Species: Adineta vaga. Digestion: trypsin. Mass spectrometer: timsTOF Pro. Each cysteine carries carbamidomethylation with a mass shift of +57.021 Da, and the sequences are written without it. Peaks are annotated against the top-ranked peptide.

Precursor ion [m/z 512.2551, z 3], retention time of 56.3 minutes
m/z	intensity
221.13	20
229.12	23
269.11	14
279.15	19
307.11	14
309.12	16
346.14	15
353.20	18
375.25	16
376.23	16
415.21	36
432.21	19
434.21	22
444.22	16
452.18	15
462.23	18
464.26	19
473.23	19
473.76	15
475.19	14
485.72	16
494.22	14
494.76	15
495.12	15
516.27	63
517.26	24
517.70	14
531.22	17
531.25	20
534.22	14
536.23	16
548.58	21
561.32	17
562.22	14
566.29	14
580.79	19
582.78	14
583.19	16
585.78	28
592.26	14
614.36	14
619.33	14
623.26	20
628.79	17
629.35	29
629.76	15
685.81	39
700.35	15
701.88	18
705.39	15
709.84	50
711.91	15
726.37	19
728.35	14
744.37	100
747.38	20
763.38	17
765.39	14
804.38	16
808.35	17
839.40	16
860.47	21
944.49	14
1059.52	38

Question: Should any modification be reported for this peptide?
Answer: No.

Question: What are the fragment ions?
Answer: 744.37 = y6, 516.27 = y4, 709.84 = y12-NH3(2+), 1059.52 = y9, 415.21 = y3, 629.35 = y5, 580.79 = y10(2+), 726.37 = y6-H2O, 944.49 = y8

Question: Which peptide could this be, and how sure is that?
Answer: VQFTDSLDITHMK, probability 99%

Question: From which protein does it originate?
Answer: Dynein axonemal heavy chain 7 (EDS130_LOCUS5955, A0A813U8H9, Adineta ricciae), residues 1097 to 1109; the same sequence is also encoded elsewhere (other genes: 1).

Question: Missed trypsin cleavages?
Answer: There are none.